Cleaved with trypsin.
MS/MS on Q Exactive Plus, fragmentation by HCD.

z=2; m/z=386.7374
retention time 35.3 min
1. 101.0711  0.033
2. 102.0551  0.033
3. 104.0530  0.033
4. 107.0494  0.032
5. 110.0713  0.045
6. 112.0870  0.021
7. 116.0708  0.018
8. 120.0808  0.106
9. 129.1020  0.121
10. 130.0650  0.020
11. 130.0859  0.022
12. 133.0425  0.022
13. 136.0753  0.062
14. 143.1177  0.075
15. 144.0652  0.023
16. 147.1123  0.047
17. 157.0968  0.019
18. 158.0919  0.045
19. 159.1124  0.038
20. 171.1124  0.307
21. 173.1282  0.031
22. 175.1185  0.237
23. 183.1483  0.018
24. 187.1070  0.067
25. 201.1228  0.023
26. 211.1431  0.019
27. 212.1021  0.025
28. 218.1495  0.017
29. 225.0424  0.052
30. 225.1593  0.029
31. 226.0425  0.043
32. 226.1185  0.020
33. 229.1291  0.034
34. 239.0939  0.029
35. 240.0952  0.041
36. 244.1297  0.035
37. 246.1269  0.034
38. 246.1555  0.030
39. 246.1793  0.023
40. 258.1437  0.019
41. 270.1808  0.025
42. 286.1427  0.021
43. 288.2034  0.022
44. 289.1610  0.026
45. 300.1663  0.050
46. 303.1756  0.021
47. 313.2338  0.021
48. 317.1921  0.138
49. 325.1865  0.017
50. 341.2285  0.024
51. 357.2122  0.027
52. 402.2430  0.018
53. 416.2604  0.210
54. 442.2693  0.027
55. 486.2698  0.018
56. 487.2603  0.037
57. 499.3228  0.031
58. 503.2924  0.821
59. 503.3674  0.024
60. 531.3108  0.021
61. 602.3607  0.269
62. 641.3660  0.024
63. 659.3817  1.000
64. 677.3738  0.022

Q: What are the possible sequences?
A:
#1 IGVSVAAR 99%

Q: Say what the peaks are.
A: 112.0870 immonium R-NH3, 129.1020 int GV-CO, 143.1177 a2, 157.0968 int GV, 158.0919 y1-NH3, 159.1124 int VS-CO, 171.1124 b2, 175.1185 y1, 187.1070 int VS, 226.1185 int GVS-H2O, 229.1291 y2-NH3, 244.1297 int GVS, 246.1555 y2, 258.1437 int SVA, 270.1808 b3, 300.1663 y3-NH3, 317.1921 y3, 357.2122 b4, 416.2604 y4, 486.2698 y5-NH3, 503.2924 y5, 602.3607 y6, 641.3660 y7-H2O, 659.3817 y7

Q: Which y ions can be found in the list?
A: y1, y2, y3, y4, y5, y6 and y7.

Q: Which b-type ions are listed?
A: b2, b3 and b4.

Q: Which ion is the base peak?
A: The signal at m/z 659.3817 is annotated y7: the last 7 residues (GVSVAAR), charge 1+.

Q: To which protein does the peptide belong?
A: Phosphatidic acid phosphatase type 2/haloperoxidase domain-containing protein (AXG93_909s1160, A0A176VHM0), residues 132 to 139.